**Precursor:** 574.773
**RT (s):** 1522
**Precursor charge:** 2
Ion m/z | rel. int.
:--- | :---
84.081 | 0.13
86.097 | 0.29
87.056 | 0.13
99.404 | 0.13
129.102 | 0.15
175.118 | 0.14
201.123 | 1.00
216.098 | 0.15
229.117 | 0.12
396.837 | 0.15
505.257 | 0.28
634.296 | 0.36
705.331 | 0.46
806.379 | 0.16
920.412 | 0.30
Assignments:
y(1) 175.118
y(4) 505.257
y(5) 634.296
y(6) 705.331
y(7) 806.379
y(8) 920.412
b(2) 229.117
a(2) 201.123
int(NT) 216.098
immonium L/I 86.097
immonium N 87.056
Rank 1: DLNTAEAMQR
Conf.: high
Modified residues: none
Calculated mass: 1147.5292 Da
Matched intensity: 86%
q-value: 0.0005
Observed mass: 1147.531 Da

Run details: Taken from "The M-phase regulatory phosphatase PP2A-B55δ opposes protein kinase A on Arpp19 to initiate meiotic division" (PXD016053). Species sampled: Xenopus laevis. Proteins trypsin-digested overnight, desalted on ZipTip C18; nanoLC (50 cm PepMap C18, 98 min gradient) on Q Exactive Plus, full scan 70,000 resolution, HCD Top20 data-dependent MS/MS. Proteins were cut into peptides with trypsin. Measurements were performed with Q Exactive Plus as the instrument.